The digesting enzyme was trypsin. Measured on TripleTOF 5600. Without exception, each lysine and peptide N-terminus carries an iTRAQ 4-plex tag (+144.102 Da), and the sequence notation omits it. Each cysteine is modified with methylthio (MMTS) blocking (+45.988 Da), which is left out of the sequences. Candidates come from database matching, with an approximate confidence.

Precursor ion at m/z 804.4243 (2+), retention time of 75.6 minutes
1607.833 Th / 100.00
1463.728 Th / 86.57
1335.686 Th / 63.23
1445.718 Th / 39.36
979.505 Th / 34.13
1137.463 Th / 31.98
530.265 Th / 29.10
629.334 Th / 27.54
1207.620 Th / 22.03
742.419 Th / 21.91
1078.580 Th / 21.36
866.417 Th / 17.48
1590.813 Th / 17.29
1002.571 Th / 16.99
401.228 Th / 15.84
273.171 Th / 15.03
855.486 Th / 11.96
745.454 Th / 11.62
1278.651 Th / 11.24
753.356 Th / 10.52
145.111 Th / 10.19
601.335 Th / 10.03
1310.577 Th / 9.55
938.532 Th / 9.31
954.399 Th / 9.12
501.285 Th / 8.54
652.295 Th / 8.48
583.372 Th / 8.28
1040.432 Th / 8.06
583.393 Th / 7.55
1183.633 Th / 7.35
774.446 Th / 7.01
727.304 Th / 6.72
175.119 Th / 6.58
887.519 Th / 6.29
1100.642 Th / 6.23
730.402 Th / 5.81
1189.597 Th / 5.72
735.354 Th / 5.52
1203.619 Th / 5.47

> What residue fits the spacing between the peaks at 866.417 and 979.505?
The step is 113.088; leucine or isoleucine (L/I) has residue mass 113.084 and matches it.

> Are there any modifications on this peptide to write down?
No, there is none to report.

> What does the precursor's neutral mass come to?
Computed: 1606.834 Da. Method: (m/z − 1.00728) × 2.

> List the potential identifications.
QGAEVLLTYQGER [99%]

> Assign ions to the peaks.
175.12 y1, 273.17 b1, 401.23 b3, 530.27 b4, 601.34 a5, 629.33 b5, 652.30 y5, 735.35 y6-18, 742.42 b6, 753.36 y6, 855.49 b7, 866.42 y7, 938.53 b8-18, 979.51 y8, 1078.58 y9, 1189.60 y10-18, 1207.62 y10, 1278.65 y11, 1335.69 y12, 1607.83 prec
Another precursor seems to contribute: KGHYLNVTAPSPEEMYER, 3+, precursor 803.74. Ions: 727.30 y5, 774.45 b4, 1040.43 y8, 1100.64 b7